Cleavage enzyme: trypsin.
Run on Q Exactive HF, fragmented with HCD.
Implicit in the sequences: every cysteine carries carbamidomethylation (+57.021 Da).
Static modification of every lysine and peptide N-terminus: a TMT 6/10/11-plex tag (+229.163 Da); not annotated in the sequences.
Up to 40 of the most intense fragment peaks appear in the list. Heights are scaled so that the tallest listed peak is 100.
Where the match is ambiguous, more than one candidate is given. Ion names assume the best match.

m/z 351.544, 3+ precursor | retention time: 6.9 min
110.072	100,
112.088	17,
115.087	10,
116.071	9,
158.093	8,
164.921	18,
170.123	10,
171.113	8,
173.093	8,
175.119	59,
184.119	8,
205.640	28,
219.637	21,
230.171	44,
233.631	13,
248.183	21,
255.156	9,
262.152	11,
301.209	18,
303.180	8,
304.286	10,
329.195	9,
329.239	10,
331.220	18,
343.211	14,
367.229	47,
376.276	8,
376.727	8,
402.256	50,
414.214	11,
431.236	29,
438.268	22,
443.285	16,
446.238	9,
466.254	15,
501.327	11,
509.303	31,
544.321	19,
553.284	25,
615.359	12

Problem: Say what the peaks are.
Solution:
- imm(H), 110.072
- imm(R-NH3), 112.088
- y1-NH3, 158.093
- y1, 175.119
- b1(2+), 184.119
- b2(2+), 219.637
- intact tag, 230.171
- b3(2+), 255.156
- y2, 303.180
- b1, 367.229
- y3-NH3, 414.214
- y3, 431.236
- b2, 438.268
- b3, 509.303
- y4, 544.321
- y5, 615.359

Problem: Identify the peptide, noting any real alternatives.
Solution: {"HAAIQQR": "almost certain, 99%"}

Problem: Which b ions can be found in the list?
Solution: b1, b2 and b3.

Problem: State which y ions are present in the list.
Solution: y1, y2, y3, y4 and y5.

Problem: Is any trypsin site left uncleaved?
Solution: It has none.

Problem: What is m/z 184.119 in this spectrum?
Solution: Assignment for m/z 184.119: b1(2+), i.e. the first residue (H), charge 2+.